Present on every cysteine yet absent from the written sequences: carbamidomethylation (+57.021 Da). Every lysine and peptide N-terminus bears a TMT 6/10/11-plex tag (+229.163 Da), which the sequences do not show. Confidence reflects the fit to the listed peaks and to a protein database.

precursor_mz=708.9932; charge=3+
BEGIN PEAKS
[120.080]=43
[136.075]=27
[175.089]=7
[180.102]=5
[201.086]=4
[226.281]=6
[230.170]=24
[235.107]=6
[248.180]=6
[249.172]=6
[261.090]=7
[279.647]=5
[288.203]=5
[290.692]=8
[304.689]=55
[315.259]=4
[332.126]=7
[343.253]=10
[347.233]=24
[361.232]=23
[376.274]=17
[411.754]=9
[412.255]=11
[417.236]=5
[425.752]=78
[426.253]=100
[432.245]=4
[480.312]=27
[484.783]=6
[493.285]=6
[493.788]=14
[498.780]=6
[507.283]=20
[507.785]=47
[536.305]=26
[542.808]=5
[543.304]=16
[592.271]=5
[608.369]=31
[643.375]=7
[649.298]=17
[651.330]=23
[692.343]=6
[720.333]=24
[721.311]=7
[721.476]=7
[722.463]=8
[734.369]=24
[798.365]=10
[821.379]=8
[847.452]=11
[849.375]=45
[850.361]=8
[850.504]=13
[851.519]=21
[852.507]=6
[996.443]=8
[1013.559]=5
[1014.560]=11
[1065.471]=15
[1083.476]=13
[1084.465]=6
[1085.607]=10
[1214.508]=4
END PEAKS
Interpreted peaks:
120.080	F immonium
230.170	whole tag
376.274	y(1)
432.245	b(2)
536.305	y(2)
592.271	b(3)
649.298	b(4)
651.330	y(3)
692.343	a(5)
720.333	b(5)
734.369	y(4)-64
798.365	y(4)
821.379	a(6)
847.452	y(5)-64
849.375	b(6)
996.443	b(7)
1065.471	b(8)-18
1083.476	b(8)
1214.508	b(9)
Suggested sequence: MACGAEFSMIM(+15.99)DCK
Probability correct: 98%
Formula: C82[13C]8H147N19[15N]2O27S5 | Backbone bonds with an ion: 12 of 13 | From protein: Protein RCC2 (RCC2, Q9P258) | Location: 259-272 | Residues the ladder does not order: M1-A2

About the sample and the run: Sampled organism(s): Homo sapiens. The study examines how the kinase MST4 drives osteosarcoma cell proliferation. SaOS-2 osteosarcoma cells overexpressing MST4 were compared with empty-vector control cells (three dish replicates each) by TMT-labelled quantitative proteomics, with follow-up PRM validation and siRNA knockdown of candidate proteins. The sample: strain: SaOS-2; material: osteosarcoma cells; tmt mix: MST4 overexpression and empty vector control, three replicates each. Peptides were produced with trypsin as the protease. Peptides were fragmented with HCD and the spectra were recorded on Orbitrap Fusion.